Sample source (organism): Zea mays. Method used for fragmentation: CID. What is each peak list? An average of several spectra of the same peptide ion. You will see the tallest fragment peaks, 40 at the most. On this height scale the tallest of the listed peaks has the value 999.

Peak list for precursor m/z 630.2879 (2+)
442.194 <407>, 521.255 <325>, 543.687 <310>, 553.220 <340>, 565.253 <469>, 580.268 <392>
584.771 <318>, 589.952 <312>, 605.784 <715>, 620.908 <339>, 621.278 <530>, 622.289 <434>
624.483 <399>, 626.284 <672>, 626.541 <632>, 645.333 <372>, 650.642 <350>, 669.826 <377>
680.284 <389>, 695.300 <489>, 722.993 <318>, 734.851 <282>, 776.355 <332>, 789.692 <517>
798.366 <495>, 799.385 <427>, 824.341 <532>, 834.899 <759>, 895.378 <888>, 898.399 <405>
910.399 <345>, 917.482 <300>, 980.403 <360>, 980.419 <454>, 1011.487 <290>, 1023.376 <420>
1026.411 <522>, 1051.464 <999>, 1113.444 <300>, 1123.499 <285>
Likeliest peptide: HAAASAADEAMSK
Reliability: 99%
PTMs: none; Chemical formula: C50H82N16O20S; Theoretical neutral mass: 1258.5612 Da; Intensity explained: 33%; Cleavages seen: 8 of 12; Source protein: Protein FLOURY 1 (FL1, A8DMN5); Residues: 221-233; Order taken from the database: H1-A2, A4-A7
Ion assignments: y11 (1051.464); b10 (895.378); b9 (824.341); precursor-H2O^2+ (621.278); b11 (1026.411); b8 (695.300); y5 (565.253); y10 (980.419); b7 (580.268); y6 (680.284); b12 (1113.444)